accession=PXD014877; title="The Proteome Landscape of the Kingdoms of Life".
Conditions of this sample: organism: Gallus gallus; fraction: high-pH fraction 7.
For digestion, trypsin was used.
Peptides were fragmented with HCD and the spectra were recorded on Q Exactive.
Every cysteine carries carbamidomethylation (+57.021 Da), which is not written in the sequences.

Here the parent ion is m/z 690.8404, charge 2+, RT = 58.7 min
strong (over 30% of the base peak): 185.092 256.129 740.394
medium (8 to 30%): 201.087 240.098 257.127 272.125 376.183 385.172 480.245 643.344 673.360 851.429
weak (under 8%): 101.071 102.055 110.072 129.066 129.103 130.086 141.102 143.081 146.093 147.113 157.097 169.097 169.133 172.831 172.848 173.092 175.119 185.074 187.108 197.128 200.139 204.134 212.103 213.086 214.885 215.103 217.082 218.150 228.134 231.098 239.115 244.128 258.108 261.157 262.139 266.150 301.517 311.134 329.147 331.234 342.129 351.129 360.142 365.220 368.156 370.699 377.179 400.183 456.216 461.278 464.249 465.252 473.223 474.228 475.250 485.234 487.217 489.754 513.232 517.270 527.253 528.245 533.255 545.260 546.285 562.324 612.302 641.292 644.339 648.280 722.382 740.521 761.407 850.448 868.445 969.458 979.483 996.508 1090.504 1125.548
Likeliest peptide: [+42.0106]-AAAEQQPPAVDGGK [high, 99%]
Matched intensity: 75%; Backbone bonds with an ion: 12 of 13; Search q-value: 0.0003; Protein's organism: Gallus gallus; Residues the ladder does not order: A1-A2
Fragment annotation:
147.113,y1
204.134,y2
261.157,y3
376.183,y4
475.250,y5
546.285,y6
643.344,y7
740.394,y8
370.699,y8(2+)
868.445,y9
996.508,y10
1125.548,y11
185.092,b2
256.129,b3
385.172,b4
513.232,b5
641.292,b6
129.103,y1-18
130.086,y1-17
187.108,y2-17
244.128,y3-17
722.382,y8-18
850.448,y9-18
851.429,y9-17
979.483,y10-17
489.754,y10-18(2+)
157.097,a2
228.134,a3
485.234,a5
141.102,PA-28 internal
143.081,AA internal
169.097,PA internal
173.092,AE-28 internal
201.087,AE internal
215.103,VD internal
240.098,EQ-18 internal
257.127,QQ internal
258.108,EQ internal
266.150,PPA internal
272.125,AAE internal
311.134,AEQ-18 internal
329.147,AEQ internal
365.220,PPAV internal
400.183,AAEQ internal
480.245,PPAVD internal
101.071,Q immonium
102.055,E immonium